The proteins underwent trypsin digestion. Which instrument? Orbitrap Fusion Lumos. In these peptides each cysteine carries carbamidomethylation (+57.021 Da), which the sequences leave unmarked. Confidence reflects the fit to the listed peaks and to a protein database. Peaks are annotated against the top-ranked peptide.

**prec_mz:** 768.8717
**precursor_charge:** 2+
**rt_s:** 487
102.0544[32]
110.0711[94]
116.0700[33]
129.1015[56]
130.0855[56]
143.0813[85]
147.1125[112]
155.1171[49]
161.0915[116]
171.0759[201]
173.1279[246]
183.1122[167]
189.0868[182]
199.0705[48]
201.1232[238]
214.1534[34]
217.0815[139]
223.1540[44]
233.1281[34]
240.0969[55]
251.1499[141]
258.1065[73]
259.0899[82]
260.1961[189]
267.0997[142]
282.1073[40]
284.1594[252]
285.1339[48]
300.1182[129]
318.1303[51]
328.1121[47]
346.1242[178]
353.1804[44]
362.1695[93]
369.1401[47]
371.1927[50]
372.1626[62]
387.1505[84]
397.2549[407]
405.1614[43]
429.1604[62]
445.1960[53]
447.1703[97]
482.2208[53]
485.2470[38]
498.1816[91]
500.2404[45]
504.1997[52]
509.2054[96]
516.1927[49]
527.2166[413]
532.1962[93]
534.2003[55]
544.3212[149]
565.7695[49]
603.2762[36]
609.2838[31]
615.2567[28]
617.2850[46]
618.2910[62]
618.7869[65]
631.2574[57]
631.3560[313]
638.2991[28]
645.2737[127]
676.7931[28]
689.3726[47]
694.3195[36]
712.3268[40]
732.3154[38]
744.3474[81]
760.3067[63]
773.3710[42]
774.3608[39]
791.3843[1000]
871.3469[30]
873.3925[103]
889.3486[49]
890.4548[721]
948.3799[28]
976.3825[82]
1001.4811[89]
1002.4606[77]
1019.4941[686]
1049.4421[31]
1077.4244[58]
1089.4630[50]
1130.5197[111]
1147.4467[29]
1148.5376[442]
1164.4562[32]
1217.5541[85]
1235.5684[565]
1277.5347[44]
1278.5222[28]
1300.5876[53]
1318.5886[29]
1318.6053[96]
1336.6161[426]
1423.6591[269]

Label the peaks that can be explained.
147.1125: y1
260.1961: y2
397.2549: y3
544.3212: y4
631.3560: y5
791.3843: y6
890.4548: y7
1019.4941: y8
1148.5376: y9
1235.5684: y10
618.2910: y10++
1336.6161: y11
1423.6591: y12
712.3268: y12++
201.1232: b2
1277.5347: b11
129.1015: y1-H2O
130.0855: y1-NH3
773.3710: y6-H2O
774.3608: y6-NH3
1001.4811: y8-H2O
1002.4606: y8-NH3
1130.5197: y9-H2O
565.7695: y9-H2O++
1217.5541: y10-H2O
609.2838: y10-H2O++
1318.6053: y11-H2O
183.1122: b2-H2O
284.1594: b3-H2O
371.1927: b4-H2O
173.1279: a2
161.0915: internal ST-CO
171.0759: internal ST-H2O
189.0868: internal ST
199.0705: internal SE-H2O
217.0815: internal SE
223.1540: internal HL-CO
251.1499: internal HL
259.0899: internal EE
285.1339: internal FH
300.1182: internal TSE-H2O
318.1303: internal TSE
328.1121: internal SEE-H2O
346.1242: internal SEE
372.1626: internal SFH
405.1614: internal STSE
447.1703: internal TSEE
485.2470: internal SFHL
532.1962: internal CSFH
102.0544: immonium E
110.0711: immonium H
618.7869: y10++ isotope

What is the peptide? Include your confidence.
ISTSEEVCSFHLK [firm, 99%]

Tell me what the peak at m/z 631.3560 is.
Peak at m/z 631.3560, assigned y5: the last 5 residues (SFHLK), charge 1+.

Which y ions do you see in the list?
y1, y2, y3, y4, y5, y6, y7, y8, y9, y10, y11 and y12.

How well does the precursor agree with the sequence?
Against the calculated m/z of 768.8718, the error is -0.1 ppm.